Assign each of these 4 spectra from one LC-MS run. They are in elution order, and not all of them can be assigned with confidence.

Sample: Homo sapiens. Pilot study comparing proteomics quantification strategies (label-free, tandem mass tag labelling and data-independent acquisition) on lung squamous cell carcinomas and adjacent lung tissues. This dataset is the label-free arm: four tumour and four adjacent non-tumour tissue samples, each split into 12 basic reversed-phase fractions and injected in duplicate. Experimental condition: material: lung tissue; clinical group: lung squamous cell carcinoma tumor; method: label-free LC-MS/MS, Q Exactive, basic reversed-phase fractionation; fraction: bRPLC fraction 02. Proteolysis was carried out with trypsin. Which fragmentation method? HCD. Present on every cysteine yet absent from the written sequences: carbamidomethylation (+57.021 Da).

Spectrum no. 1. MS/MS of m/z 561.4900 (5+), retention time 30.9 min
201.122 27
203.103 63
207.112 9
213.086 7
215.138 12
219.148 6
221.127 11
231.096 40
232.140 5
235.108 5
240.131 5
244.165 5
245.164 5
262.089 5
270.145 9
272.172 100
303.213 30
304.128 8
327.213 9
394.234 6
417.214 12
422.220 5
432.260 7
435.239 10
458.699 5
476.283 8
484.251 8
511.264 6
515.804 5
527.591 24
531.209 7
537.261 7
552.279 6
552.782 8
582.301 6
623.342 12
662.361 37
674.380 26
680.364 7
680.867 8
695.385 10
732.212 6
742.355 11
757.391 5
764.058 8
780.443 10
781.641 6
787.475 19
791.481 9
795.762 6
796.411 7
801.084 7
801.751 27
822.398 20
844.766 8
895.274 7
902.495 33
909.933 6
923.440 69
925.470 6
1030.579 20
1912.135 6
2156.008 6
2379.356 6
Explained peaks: {"y2 +KR": 303.21, "y3 +E": 432.26, "y5 +LE": 674.38, "y6 +I": 787.48, "y6²⁺": 394.23, "y7 +D": 902.50, "y8 +K": 1030.58, "y8²⁺": 515.80, "y10²⁺ +SQ": 623.34, "y11²⁺ +N": 680.36, "y19³⁺": 764.06, "y20³⁺ +L": 801.75, "y21³⁺ +E": 844.77, "a3": 244.17, "internal-LGR": 327.21, "y11²⁺ M+1": 680.87}
Candidates:
1) AVTELGRPAAEYWNSQKDILEEKR (probable, 90%)
Monoisotopic mass: 2802.4301 Da; Error: -5.9 ppm; Source protein: HLA class II histocompatibility antigen, DP beta 1 chain (HLA-DPB1, P04440); Residues: 76-99; Taxon: Homo sapiens; Order not fixed by the main ion series: A1-T3, G6-W13, S15-Q16, L20-E21, K23-R24

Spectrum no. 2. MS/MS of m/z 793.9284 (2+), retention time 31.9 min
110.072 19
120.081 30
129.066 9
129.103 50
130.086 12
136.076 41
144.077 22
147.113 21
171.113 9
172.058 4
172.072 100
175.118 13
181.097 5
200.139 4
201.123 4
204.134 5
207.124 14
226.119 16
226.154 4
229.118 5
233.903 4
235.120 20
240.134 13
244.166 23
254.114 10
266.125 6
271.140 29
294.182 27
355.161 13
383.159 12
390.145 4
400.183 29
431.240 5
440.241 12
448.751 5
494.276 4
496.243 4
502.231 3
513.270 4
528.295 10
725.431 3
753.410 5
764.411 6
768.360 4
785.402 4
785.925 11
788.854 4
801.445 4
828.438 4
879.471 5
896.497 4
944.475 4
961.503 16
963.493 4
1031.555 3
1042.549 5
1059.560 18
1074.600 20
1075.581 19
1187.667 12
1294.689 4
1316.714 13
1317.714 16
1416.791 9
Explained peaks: {"y1 +K": 147.11, "y2 +F": 294.18, "y3 +H": 431.24, "y4 +P": 528.30, "y7 +NRY": 961.50, "y9 +IL": 1187.67, "y10 +E": 1316.71, "b1 +(+43.01)-Q": 172.07, "b2 +V": 271.14, "b3 +E": 400.18, "b4 +I": 513.27, "b7 +LNR": 896.50, "b7²⁺": 448.75, "b8 +Y": 1059.56, "y1-H2O": 129.10, "y1-NH3": 130.09, "y7-NH3": 944.48, "b2-NH3": 254.11, "b3-NH3": 383.16, "b4-NH3": 496.24, "b7-NH3": 879.47, "b7-NH3²⁺": 440.24, "a1": 144.08, "internal-VE-CO": 201.12, "internal-PH-CO": 207.12, "internal-VE": 229.12, "internal-PH": 235.12, "immonium H": 110.07, "immonium F": 120.08, "immonium Y": 136.08, "y10 M+1": 1317.71}
Candidates:
1) (+43.01)-QVEILNRYPHFK (confident, 99%)
Monoisotopic mass: 1585.8365 Da; Error: +3.6 ppm; Source protein: Epoxide hydrolase 1 (EPHX1, P07099); Residues: 106-117; Taxon: Homo sapiens; Order not fixed by the main ion series: N6-R7

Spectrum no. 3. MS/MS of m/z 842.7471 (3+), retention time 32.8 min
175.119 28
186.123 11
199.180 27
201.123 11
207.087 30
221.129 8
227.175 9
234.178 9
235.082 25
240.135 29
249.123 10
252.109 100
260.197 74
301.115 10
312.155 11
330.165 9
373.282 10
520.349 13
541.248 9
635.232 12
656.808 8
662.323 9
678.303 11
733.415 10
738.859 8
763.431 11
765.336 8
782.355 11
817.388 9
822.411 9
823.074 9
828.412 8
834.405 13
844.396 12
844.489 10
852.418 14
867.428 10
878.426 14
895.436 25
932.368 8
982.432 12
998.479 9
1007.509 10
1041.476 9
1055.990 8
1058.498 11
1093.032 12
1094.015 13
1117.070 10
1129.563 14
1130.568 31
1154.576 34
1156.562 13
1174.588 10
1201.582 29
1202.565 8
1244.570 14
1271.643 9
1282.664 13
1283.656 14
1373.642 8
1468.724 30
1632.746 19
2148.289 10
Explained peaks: {"y2 +LK": 260.20, "y3 +I": 373.28, "y4 +F": 520.35, "y6 +EN": 763.43, "y8 +ED": 1007.51, "y9 +F": 1154.58, "y10 +K": 1282.66, "y12 +GE": 1468.72, "b8": 782.36, "b9 +I": 895.44, "b10 +Y": 1058.50, "b12 +GE": 1244.57, "b7-NH3": 678.30, "b8-NH3": 765.34, "b9-NH3": 878.43, "b10-NH3": 1041.48}
Candidates:
1) (+43.01)-HNGTGGKSIYGEKFEDENFILK (likely, 80%)
2) HNGTGGK(+43.01)SIYGEKFEDENFILK (unlikely, 10%)
Source protein: Peptidyl-prolyl cis-trans isomerase A (PPIA, P62937); Residues: 70-91; Taxon: Homo sapiens

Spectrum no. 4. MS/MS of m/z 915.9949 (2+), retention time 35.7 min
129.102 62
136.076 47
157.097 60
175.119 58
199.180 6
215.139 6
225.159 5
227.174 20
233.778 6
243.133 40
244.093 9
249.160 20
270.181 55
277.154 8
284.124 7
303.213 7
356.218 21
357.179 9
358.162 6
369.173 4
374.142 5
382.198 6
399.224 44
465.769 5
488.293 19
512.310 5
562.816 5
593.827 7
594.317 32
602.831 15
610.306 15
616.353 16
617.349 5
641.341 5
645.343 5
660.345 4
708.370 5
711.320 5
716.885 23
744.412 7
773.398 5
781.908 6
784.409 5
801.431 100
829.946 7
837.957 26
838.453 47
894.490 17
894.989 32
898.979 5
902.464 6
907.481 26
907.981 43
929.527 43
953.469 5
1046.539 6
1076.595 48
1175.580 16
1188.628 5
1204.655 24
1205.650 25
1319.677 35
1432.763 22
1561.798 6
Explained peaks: {"y1 +R": 175.12, "y2 +K": 303.21, "y4 +GQ": 488.29, "y5 +Q": 616.35, "y6 +Q": 744.41, "y7 +G": 801.43, "y8 +K": 929.53, "y9 +F": 1076.60, "y10 +Q": 1204.66, "y10²⁺": 602.83, "y11 +D": 1319.68, "y11²⁺": 660.35, "y12 +L": 1432.76, "y12²⁺": 716.89, "y13 +E": 1561.80, "y14²⁺ +L": 837.96, "b1 +(+43.01)-I": 157.10, "b2 +L": 270.18, "b3 +E": 399.22, "b4 +L": 512.31, "b7 +DQF": 902.46, "y7-NH3": 784.41, "y10-NH3²⁺": 594.32, "y12-NH3²⁺": 708.37, "a1": 129.10, "precursor-NH3²⁺": 907.48, "internal-LE-CO": 215.14, "internal-LE": 243.13, "internal-DQ": 244.09, "internal-LEL": 356.22, "internal-LDQ": 357.18, "internal-ELD": 358.16, "y14²⁺ M+1": 838.45, "precursor-NH3²⁺ M+1": 907.98, "y10 M+1": 1205.65}
Candidates:
1) (+43.01)-ILELDQFKGQQGQKR (confident, 99%)
Monoisotopic mass: 1829.9748 Da; Error: +0.2 ppm; Source protein: X-ray repair cross-complementing protein 6 (XRCC6, P12956); Residues: 116-130; Taxon: Homo sapiens; Order not fixed by the main ion series: G12-Q13